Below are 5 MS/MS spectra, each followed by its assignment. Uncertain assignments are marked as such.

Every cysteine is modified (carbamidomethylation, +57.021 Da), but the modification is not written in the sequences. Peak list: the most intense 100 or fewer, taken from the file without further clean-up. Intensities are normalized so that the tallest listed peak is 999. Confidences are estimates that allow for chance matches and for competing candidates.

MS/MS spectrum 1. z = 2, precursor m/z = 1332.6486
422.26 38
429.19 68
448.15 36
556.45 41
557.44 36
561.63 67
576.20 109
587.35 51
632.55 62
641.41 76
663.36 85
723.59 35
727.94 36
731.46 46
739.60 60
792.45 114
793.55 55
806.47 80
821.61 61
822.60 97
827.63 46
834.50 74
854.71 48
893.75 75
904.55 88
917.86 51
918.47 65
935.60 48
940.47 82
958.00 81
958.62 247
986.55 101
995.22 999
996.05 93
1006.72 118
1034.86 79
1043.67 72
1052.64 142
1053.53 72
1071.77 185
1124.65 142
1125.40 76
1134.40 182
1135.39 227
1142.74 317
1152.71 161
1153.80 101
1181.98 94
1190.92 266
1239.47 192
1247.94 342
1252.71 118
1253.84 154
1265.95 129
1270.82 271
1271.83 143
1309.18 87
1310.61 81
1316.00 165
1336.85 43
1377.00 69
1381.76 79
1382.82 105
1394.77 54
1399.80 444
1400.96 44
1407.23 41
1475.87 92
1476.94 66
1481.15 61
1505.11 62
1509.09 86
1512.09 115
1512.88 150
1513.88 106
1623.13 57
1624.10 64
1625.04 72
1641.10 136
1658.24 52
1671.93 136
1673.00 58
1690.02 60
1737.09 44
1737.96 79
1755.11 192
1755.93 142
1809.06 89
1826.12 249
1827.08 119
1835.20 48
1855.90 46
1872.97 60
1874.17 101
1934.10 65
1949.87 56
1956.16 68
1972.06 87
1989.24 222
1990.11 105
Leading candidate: AVNLYDYANQLEQALR(+10)ESEEYK(+8)
Conf.: 99%
Theoretical neutral mass: 2663.2834 Da | Precursor mass error: -0.3 ppm
Fragment annotation: 663.36 -> y5, 792.45 -> y6 +E, 958.62 -> y7 +R(+10), 1071.77 -> y8 +L, 1142.74 -> y9 +A, 1270.82 -> y10 +Q, 1399.80 -> y11 +E, 1512.88 -> y12 +L, 1641.10 -> y13 +Q, 1755.11 -> y14 +N, 1826.12 -> y15 +A, 1989.24 -> y16 +Y, 995.22 -> y16²⁺, 1052.64 -> y17²⁺ +D, 1134.40 -> y18²⁺ +Y, 1190.92 -> y19²⁺ +L, 1247.94 -> y20²⁺ +N, 561.63 -> b5, 1152.71 -> b10, 1265.95 -> b11 +L, 1394.77 -> b12 +E, 1872.97 -> b16, 1252.71 -> y10-H2O, 1253.84 -> y10-NH3, 1381.76 -> y11-H2O, 1382.82 -> y11-NH3, 1623.13 -> y13-H2O, 1624.10 -> y13-NH3, 1737.09 -> y14-H2O, 1737.96 -> y14-NH3, 1809.06 -> y15-NH3, 1972.06 -> y16-NH3, 1181.98 -> y19-H2O²⁺, 821.61 -> b7-H2O, 822.60 -> b7-NH3, 893.75 -> b8-NH3, 1006.72 -> b9-H2O, 1377.00 -> b12-H2O, 1690.02 -> b15-NH3, 1124.65 -> a10 or y9-H2O, 793.55 -> y6 iso1, 1153.80 -> b10 iso1, 1271.83 -> y10 iso1, 1400.96 -> y11 iso1, 1513.88 -> y12 iso1, 1625.04 -> y13-NH3 iso1, 1755.93 -> y14 iso1, 1827.08 -> y15 iso1, 1990.11 -> y16 iso1

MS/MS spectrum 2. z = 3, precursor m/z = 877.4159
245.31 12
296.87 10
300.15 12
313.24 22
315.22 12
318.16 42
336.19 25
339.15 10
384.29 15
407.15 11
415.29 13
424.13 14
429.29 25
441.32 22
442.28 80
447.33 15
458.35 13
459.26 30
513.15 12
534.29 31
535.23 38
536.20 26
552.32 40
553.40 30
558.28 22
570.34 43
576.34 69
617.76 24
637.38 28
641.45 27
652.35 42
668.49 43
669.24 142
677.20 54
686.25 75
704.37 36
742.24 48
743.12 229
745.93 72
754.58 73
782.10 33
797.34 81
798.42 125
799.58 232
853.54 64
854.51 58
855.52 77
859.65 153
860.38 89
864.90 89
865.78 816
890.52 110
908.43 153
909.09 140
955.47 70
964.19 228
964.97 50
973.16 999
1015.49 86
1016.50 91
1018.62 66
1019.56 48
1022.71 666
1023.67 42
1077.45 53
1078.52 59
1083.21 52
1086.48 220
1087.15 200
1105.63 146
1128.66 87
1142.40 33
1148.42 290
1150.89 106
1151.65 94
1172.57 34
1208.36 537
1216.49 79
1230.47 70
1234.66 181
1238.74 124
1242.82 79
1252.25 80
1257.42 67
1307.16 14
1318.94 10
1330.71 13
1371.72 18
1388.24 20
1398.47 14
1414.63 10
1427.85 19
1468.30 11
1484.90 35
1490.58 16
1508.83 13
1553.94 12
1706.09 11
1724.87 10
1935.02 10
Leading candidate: QSNEQVEAFLNK(+8)ESQWQEEYK(+8)
Conf.: 99%
Theoretical neutral mass: 2629.2267 Da | Precursor mass error: -0.3 ppm
Fragment annotation: 318.16 -> y2 +YK(+8), 576.34 -> y4 +EE, 704.37 -> y5 +Q, 890.52 -> y6 +W, 1018.62 -> y7 +Q, 1105.63 -> y8 +S, 1234.66 -> y9 +E, 1484.90 -> y11 +NK(+8), 743.12 -> y11²⁺, 799.58 -> y12²⁺ +L, 908.43 -> y14²⁺ +AF, 973.16 -> y15²⁺ +E, 1022.71 -> y16²⁺ +V, 1086.48 -> y17²⁺ +Q, 1150.89 -> y18²⁺ +E, 1208.36 -> y19²⁺ +N, 459.26 -> b4, 1238.74 -> b20²⁺, 429.29 -> y3-H2O, 558.28 -> y4-H2O, 313.24 -> b3-NH3, 441.32 -> b4-H2O, 442.28 -> b4-NH3, 570.34 -> b5-NH3, 668.49 -> b6-H2O, 669.24 -> b6-NH3, 797.34 -> b7-H2O, 1015.49 -> b9-H2O, 1016.50 -> b9-NH3, 1128.66 -> b10-H2O, 754.58 -> b13-H2O²⁺, 964.19 -> b16²⁺ or y15-H2O²⁺, 1019.56 -> y7 iso1

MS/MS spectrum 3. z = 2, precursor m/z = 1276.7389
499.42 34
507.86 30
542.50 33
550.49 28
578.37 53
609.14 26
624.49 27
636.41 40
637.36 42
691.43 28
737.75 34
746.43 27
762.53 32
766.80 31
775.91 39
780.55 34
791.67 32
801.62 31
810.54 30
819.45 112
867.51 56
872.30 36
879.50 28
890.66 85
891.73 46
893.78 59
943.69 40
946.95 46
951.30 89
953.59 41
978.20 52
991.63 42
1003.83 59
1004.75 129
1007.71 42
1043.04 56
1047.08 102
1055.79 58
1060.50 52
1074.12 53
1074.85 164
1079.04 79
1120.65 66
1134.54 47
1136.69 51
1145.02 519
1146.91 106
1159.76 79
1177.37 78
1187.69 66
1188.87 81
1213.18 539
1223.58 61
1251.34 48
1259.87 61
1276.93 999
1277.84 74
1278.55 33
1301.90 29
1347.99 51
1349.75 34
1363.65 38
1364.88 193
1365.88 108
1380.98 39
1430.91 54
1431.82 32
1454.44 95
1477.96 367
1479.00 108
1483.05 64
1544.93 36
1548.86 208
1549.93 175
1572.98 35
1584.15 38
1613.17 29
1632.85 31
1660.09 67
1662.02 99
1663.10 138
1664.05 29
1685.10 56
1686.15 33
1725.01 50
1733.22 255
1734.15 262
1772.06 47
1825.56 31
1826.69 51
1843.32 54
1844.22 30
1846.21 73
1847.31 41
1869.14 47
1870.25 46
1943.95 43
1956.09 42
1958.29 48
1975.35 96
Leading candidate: HVFVIIGVILCICIVVTAIHFK isolated at M+1
Conf.: 40%
Fragment annotation: 1187.69 -> y10, 893.78 -> y15²⁺, 1956.09 -> y17 +IG, 1364.88 -> b12, 819.45 -> b14²⁺ +CI, 1004.75 -> b18²⁺, 578.37 -> b5-H2O, 691.43 -> b6-H2O, 1365.88 -> b12 iso1

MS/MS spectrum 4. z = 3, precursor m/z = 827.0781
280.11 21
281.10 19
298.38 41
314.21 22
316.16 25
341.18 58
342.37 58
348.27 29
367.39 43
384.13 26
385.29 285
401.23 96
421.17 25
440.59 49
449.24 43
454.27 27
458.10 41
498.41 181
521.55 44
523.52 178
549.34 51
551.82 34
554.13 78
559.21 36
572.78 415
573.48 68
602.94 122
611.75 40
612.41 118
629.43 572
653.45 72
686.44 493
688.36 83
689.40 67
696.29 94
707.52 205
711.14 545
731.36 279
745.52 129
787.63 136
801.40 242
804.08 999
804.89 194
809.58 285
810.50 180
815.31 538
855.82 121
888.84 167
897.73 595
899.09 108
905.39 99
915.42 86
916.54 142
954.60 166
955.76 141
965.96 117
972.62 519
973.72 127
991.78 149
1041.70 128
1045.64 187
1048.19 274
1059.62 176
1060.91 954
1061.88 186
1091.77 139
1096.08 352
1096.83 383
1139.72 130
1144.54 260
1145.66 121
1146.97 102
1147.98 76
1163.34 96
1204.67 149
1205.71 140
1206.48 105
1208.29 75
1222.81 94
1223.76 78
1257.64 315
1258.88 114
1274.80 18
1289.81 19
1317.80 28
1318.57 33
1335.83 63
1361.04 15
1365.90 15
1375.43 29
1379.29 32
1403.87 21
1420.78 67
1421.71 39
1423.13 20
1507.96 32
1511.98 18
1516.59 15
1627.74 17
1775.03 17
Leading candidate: CQSLQAIDEVLYSGQTGMLSLR(+10)
Conf.: 99%
Theoretical neutral mass: 2478.2122 Da | Precursor mass error: +0.1 ppm
Fragment annotation: 298.38 -> y2 +LR(+10), 385.29 -> y3 +S, 498.41 -> y4 +L, 629.43 -> y5 +M, 686.44 -> y6 +G, 787.63 -> y7 +T, 915.42 -> y8 +Q, 972.62 -> y9 +G, 1059.62 -> y10 +S, 611.75 -> y11²⁺ +Y, 1335.83 -> y12 +L, 1096.08 -> y20²⁺, 688.36 -> b6, 801.40 -> b7 +I, 401.23 -> b7²⁺, 916.54 -> b8 +D, 1045.64 -> b9 +E, 523.52 -> b9²⁺, 1144.54 -> b10 +V, 572.78 -> b10²⁺, 1257.64 -> b11 +L, 1420.78 -> b12 +Y, 711.14 -> b12²⁺, 897.73 -> b16²⁺, 991.78 -> b18²⁺ +GM, 1048.19 -> b19²⁺ +L, 1091.77 -> b20²⁺ +S, 954.60 -> y9-H2O, 1204.67 -> y11-H2O, 602.94 -> y11-H2O²⁺, 1317.80 -> y12-H2O, 745.52 -> b13-H2O²⁺, 348.27 -> a3, 973.72 -> y9 iso1, 1145.66 -> b10 iso1, 1205.71 -> y11-H2O iso1, 1421.71 -> b12 iso1

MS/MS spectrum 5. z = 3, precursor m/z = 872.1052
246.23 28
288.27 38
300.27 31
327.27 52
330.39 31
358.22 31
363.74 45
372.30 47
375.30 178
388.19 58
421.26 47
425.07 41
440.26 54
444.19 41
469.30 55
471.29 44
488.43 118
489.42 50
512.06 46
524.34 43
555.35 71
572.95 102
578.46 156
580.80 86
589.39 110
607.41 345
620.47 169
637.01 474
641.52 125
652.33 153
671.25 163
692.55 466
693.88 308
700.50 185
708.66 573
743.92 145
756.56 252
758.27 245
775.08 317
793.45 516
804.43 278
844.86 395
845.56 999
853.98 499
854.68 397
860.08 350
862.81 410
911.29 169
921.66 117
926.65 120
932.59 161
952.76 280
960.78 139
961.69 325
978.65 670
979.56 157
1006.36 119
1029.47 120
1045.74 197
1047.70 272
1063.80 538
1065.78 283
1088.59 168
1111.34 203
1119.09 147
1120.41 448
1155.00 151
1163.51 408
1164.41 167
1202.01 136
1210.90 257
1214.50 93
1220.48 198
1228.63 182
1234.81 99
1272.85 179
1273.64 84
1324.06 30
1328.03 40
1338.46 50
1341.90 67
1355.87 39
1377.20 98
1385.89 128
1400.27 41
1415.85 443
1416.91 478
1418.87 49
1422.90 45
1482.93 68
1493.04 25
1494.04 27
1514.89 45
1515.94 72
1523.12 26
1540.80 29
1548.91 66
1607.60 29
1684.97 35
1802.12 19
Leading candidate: KCQSLQAIDEVLYSGQTGM(ox)LSLR isolated at M+1
Conf.: 85%
Alternatives: KCQ(deam)SLQAIDEVLYSGQTGM(ox)LSLR (5%); KCQSLQ(deam)AIDEVLYSGQTGM(ox)LSLR (5%)
The extra dalton could be deamidation or an isotope peak.
Theoretical neutral mass: 2612.2938 Da
Fragment annotation (top candidate): 288.27 -> y2 +LR, 375.30 -> y3 +S, 488.43 -> y4 +L, 692.55 -> y6 +GM(ox), 793.45 -> y7 +T, 921.66 -> y8 +Q, 978.65 -> y9 +G, 1065.78 -> y10 +S, 1228.63 -> y11 +Y, 1341.90 -> y12 +L, 1684.97 -> y15 +DEV, 1163.51 -> y21²⁺, 1272.85 -> b11, 637.01 -> b11²⁺, 1385.89 -> b12 +L, 1548.91 -> b13 +Y, 775.08 -> b13²⁺, 911.29 -> b16²⁺ +SGQ, 961.69 -> b17²⁺ +T, 1063.80 -> b19²⁺ +GM(ox), 1120.41 -> b20²⁺ +L, 1220.48 -> b22²⁺ +SL, 1047.70 -> y10-H2O, 1422.90 -> y13-H2O, 952.76 -> b17-H2O²⁺, 1111.34 -> b20-H2O²⁺, 589.39 -> a5, 489.42 -> y4 iso1, 979.56 -> y9 iso1

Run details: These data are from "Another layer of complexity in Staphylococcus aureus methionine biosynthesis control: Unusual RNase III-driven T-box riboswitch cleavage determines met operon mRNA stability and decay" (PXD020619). The sample material stems from Staphylococcus aureus subsp. aureus str. Newman. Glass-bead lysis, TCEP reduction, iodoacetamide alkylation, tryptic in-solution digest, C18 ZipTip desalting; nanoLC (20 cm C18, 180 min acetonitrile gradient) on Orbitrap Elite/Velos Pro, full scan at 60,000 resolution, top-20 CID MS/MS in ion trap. Peptides were generated by digestion with trypsin. MS2 resolution: low (0.5 m/z tolerance).